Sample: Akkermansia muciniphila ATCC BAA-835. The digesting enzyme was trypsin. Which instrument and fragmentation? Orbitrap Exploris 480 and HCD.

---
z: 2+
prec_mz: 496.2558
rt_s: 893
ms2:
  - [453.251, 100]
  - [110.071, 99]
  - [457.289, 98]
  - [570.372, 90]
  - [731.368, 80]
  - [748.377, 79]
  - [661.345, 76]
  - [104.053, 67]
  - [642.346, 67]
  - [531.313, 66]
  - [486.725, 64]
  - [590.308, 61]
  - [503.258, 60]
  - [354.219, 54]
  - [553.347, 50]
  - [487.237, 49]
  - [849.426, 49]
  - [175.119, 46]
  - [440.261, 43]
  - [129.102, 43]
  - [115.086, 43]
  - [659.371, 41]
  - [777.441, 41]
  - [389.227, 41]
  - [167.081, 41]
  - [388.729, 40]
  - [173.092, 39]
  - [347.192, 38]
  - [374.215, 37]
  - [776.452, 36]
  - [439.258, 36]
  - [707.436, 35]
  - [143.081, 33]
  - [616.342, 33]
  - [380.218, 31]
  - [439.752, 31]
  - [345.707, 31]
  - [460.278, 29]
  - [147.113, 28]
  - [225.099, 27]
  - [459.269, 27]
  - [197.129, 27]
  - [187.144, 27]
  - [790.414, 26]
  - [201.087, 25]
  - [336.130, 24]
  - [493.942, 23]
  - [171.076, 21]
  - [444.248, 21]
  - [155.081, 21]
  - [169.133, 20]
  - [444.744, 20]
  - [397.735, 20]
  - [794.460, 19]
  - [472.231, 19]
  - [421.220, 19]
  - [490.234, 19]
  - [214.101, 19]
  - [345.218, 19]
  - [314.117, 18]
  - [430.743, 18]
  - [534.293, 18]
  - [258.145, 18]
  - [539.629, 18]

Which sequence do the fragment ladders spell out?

The precursor, m/z 496.2558 with charge state 2+, has neutral mass 990.497 Da.

With water plus a proton (19.018) as the starting point, the y ladder from the C-terminus reads:
y1 175.119: +156.101 = R
y ion 459.269: +284.150 = perhaps Q + R (order unknown)
y ion 590.308: +131.039 = M
y ion 661.345: +71.037 = A
y ion 748.377: +87.032 = S
y ion 849.426: +101.049 = T
The gap from the last y ion to the whole peptide (MH+) is 142.08, which corresponds to maybe A + A

Putting the steps together: {142.08}TSAM{284.150}R. This is not a full sequence.

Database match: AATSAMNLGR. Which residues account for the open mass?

142.08 = AA (calculated 142.074)
284.150 = NLG (calculated 284.148)
The whole peptide comes to 990.492 Da, against 990.497 measured.

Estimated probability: 99%
Assignments:
175.119 y1+
459.269 y4+
590.308 y5+
661.345 y6+
748.377 y7+
849.426 y8+
143.081 b2+
115.086 a2+
104.053 M immonium
Likely also present: QMDLEQAR, charge 2, m/z 495.74; its peaks: y3+ 374.215, y4+ 503.258, y5+ 616.342, y6+ 731.368